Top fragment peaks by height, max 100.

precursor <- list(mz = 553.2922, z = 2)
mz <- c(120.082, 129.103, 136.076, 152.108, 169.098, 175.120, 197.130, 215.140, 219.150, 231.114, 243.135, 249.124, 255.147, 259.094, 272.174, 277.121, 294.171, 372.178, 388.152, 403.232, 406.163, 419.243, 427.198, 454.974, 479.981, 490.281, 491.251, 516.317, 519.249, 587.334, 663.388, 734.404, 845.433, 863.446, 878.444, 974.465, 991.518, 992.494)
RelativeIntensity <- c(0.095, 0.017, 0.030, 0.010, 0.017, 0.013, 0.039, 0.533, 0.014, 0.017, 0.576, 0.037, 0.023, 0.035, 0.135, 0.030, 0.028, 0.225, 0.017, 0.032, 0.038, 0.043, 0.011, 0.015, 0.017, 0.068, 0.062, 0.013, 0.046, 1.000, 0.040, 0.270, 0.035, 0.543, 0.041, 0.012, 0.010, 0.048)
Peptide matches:
1. LEEFPAFPR (99%)
PTMs: none; Chemical formula: C53H76N12O14; Monoisotopic mass: 1104.5604 Da; Share of listed intensity explained: 92%; Precursor neutral mass: 1104.570 Da; Order taken from the database: none
Explained peaks:
- 120.08: immonium F
- 169.10: int PA
- 175.12: y1
- 215.14: a2
- 243.14: b2
- 249.12: int EF-CO
- 255.15: y2-NH3
- 259.09: int EE
- 272.17: y2
- 277.12: int EF
- 294.17: y5++
- 372.18: b3
- 388.15: int EEF-H2O
- 406.16: int EEF
- 419.24: y3
- 490.28: y4
- 491.25: a4
- 519.25: b4
- 587.33: y5
- 734.40: y6
- 845.43: y7-H2O
- 863.45: y7
- 992.49: y8

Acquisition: The sample was sourced from Homo sapiens. The peptides result from digestion with trypsin. Fragmentation mode: HCD.